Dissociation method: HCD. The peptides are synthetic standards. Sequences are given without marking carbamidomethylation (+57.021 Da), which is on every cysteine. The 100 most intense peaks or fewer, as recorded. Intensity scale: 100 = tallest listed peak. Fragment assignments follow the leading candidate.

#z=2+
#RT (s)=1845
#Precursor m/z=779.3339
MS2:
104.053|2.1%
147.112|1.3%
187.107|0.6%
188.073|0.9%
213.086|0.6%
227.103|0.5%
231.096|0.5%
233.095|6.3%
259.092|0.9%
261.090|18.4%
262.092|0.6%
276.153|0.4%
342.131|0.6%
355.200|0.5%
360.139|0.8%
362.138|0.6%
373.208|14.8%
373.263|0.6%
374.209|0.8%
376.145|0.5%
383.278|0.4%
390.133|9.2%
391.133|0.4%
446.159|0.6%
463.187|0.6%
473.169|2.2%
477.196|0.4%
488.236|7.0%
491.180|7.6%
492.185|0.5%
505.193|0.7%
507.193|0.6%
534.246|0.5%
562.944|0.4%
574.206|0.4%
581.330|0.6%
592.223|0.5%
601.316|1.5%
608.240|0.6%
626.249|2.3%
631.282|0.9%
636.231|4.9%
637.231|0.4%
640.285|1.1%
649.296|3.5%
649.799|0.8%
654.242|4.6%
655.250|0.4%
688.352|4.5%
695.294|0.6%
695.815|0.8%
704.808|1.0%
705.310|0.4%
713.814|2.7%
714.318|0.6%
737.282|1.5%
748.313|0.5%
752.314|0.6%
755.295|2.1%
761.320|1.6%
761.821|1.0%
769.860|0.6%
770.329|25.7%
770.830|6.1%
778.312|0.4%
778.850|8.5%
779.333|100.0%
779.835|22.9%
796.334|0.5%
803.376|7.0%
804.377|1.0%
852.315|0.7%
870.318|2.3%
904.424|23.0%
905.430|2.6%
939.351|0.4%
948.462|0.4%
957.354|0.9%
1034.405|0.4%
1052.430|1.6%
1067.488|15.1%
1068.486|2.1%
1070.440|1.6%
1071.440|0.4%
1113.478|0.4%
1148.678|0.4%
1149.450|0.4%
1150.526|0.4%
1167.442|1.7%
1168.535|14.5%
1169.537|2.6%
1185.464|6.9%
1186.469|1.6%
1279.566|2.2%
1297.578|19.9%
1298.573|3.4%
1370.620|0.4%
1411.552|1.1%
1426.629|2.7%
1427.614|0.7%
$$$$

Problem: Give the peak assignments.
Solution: 147.112: y_1 | 276.153: y_2 | 373.208: y_3 | 488.236: y_4 | 601.316: y_5 | 688.352: y_6 | 803.376: y_7 | 904.424: y_8 | 1067.488: y_9 | 534.246: y_9^2 | 1168.535: y_10 | 1297.578: y_11 | 649.296: y_11^2 | 1426.629: y_12 | 713.814: y_12^2 | 261.090: b_2 | 390.133: b_3 | 491.180: b_4 | 654.242: b_5 | 755.295: b_6 | 870.318: b_7 | 957.354: b_8 | 1070.440: b_9 | 1185.464: b_10 | 1411.552: b_12 | 355.200: y_3-H2O | 1150.526: y_10-H2O | 1279.566: y_11-H2O | 640.285: y_11-H2O^2 | 704.808: y_12-H2O^2 | 473.169: b_4-H2O | 636.231: b_5-H2O | 737.282: b_6-H2O | 852.315: b_7-H2O | 939.351: b_8-H2O | 1052.430: b_9-H2O | 1167.442: b_10-H2O | 233.095: a_2 | 362.138: a_3 | 463.187: a_4 | 626.249: a_5 | 770.329: prec-H2O^2 | 779.333: prec^2 | 213.086: int. DP | 227.103: int. PE | 231.096: int. ET | 259.092: int. EE | 342.131: int. DPE | 360.139: int. EET | 104.053: immonium M | 262.092: b_2 13C | 374.209: y_3 13C | 391.133: b_3 13C | 492.185: b_4 13C | 637.231: b_5-H2O 13C | 649.799: y_11^2 13C | 655.250: b_5 13C | 705.310: y_12-H2O^2 13C | 714.318: y_12^2 13C | 770.830: prec-H2O^2 13C | 779.835: prec^2 13C | 804.377: y_7 13C | 905.430: y_8 13C | 1068.486: y_9 13C | 1071.440: b_9 13C | 1169.537: y_10 13C | 1186.469: b_10 13C | 1298.573: y_11 13C

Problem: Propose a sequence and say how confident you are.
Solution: MEETYTDSLDPEK
Probability: 99%
Alternative assignments: n/a

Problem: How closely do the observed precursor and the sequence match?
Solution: The calculated m/z is 779.3349, so the error is -1.3 ppm.

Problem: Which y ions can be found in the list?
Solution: y1, y2, y3, y4, y5, y6, y7, y8, y9, y10, y11 and y12.

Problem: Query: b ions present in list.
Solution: b2, b3, b4, b5, b6, b7, b8, b9, b10 and b12.

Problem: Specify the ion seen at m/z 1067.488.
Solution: The peak at m/z 1067.488 belongs to y_9, i.e. the last 9 residues (YTDSLDPEK), charge 1+.